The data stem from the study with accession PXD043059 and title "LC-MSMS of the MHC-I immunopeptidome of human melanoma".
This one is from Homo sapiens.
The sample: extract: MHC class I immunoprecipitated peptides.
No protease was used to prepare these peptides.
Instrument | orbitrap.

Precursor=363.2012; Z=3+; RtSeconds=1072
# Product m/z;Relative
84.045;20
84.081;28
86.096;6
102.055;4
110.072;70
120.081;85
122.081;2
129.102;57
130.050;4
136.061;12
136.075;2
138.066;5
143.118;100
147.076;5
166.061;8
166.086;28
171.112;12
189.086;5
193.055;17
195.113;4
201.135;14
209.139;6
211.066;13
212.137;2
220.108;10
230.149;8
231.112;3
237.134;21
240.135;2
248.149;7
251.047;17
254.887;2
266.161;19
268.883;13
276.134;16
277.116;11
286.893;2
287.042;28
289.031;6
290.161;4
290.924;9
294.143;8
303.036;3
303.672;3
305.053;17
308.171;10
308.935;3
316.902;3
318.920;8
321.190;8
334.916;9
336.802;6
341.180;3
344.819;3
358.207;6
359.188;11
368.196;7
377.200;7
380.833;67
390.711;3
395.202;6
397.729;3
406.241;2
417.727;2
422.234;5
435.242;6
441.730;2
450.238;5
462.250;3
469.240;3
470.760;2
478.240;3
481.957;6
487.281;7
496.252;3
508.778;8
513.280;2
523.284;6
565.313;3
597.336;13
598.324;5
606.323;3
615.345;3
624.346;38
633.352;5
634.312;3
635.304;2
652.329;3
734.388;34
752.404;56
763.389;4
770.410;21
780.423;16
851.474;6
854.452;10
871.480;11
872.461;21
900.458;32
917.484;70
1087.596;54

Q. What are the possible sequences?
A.
1. AVHKETKQF	99%

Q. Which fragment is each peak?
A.
* 84.045 = E-H2O immonium
* 84.081 = K-NH3 immonium
* 102.055 = E immonium
* 110.072 = H immonium
* 120.081 = F immonium
* 143.118 = a2
* 166.086 = y1
* 171.112 = b2
* 276.134 = y2-H2O
* 277.116 = y2-NH3
* 290.161 = b3-H2O
* 294.143 = y2
* 308.171 = b3
* 358.207 = internal TKQ
* 390.711 = y6 2+
* 395.202 = internal HKE
* 397.729 = b7 2+
* 422.234 = y3
* 450.238 = y7-H2O 2+
* 496.252 = internal HKET
* 508.778 = y8 2+
* 523.284 = y4
* 565.313 = b5
* 634.312 = y5-H2O
* 635.304 = y5-NH3
* 652.329 = y5
* 763.389 = y6-NH3
* 780.423 = y6
* 900.458 = y7-NH3
* 917.484 = y7

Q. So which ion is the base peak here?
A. Ion a2 is the peak at m/z 143.118: the first 2 residues (AV), charge 1+, minus CO.

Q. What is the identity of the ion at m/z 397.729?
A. At m/z 397.729 the ion is b7 2+, which denotes the first 7 residues (AVHKETK), charge 2+.